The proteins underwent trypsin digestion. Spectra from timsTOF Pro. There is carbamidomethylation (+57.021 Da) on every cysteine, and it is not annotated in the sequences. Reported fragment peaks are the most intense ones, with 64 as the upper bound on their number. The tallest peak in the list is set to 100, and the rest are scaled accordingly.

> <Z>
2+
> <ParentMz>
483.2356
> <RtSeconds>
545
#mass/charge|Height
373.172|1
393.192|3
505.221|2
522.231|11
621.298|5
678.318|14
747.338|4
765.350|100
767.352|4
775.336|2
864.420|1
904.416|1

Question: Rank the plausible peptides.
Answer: TVSGVEMSR - high

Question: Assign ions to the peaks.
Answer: 373.17 = internal-SGVE | 393.19 = y3+ | 522.23 = y4+ | 621.30 = y5+ | 678.32 = y6+ | 747.34 = y7-H2O+ | 765.35 = y7+ | 864.42 = y8+